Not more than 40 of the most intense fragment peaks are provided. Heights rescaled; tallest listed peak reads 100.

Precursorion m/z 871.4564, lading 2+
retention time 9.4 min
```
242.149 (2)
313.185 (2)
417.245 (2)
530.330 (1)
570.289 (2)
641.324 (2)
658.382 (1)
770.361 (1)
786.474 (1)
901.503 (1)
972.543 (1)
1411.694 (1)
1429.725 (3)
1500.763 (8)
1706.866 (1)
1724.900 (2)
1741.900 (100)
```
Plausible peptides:
1. LQAEQAEADKQIAQAK (confidence 0.99)
Monoisotopic mass: 1740.9006 Da; Matched intensity: 98%; Protein: Flotillin-like protein FloA (floA, B2UQ16); Position in protein: 256-271; Species: Akkermansia muciniphila; Observed mass: 1740.898 Da; Residues the ladder does not order: L1-Q2, E4-Q5, A13-K16
Fragment assignments:
y(4)	417.245
y(5)	530.330
y(6)	658.382
y(7)	786.474
y(8)	901.503
y(9)	972.543
y(13)	1429.725
y(14)	1500.763
b(2)	242.149
b(3)	313.185
b(5)	570.289
b(6)	641.324
b(7)	770.361
y(13)-H2O	1411.694
parent	1741.900

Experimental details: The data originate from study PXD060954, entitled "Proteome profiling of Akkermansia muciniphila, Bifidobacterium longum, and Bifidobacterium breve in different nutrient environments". The specimen is from Akkermansia muciniphila ATCC BAA-835. Sample details: strain: ATCC BAA-835; treatment: monoculture; medium: BHI base medium; material: cell pellet; time: 24 h. Protein digestion was performed with trypsin. Instrument = timsTOF Pro.